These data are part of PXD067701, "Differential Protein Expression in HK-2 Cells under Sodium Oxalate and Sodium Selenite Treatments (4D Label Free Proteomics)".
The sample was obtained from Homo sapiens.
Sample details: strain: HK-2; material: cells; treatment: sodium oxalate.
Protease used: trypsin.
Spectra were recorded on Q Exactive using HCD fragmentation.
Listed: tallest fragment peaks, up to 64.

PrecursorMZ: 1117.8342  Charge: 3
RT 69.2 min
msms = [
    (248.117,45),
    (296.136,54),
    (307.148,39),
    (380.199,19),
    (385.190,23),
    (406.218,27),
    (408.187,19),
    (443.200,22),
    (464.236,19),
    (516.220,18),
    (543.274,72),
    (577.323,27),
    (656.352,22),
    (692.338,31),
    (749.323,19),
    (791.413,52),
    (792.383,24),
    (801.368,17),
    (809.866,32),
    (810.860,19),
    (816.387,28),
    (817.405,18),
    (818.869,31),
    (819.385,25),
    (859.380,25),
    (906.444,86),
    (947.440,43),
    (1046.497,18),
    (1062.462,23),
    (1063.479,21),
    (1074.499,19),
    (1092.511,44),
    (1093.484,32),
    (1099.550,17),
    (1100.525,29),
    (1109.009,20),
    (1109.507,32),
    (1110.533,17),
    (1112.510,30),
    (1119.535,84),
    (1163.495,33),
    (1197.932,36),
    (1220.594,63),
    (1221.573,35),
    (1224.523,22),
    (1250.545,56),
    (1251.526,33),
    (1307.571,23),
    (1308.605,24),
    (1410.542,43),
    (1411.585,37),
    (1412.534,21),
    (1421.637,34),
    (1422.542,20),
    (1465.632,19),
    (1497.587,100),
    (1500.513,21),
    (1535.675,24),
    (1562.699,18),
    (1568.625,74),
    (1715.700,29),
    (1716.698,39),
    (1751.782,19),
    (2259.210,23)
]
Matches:
1) HSAPALDVDWQSNNTFASC[+57.0215]STDMC[+57.0215]IHVC[+57.0215]K, 99%
Share of listed intensity explained: 53%
Cleavages seen: 21 of 28
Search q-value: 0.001
Protein match: F-box-like/WD repeat-containing protein TBL1XR1 (TBL1XR1, Q9BZK7)
Location: 307-335
Organism: Homo sapiens
Precursor neutral mass: 3350.481 Da
Residues the ladder does not order: H1-A3, P4-D7, S12-N13, C28-K29
Peak assignments: 296.136 [b(3)] | 307.148 [y(2)] | 406.218 [y(3)] | 516.220 [int WQSN] | 543.274 [y(4)] | 656.352 [y(5)] | 692.338 [b(7)] | 791.413 [b(8)] | 809.866 [b(15)-18^2+] | 816.387 [y(6)] | 818.869 [b(15)^2+] | 906.444 [b(9)] | 947.440 [y(7)] | 1062.462 [y(8)] | 1074.499 [b(10)-18] | 1092.511 [b(10)] | 1163.495 [y(9)] | 1220.594 [b(11)] | 1250.545 [y(10)] | 1410.542 [y(11)] | 1421.637 [b(13)] | 1497.587 [y(12)] | 1535.675 [b(14)] | 1568.625 [y(13)] | 1715.700 [y(14)] | 1716.698 [y(14) iso1]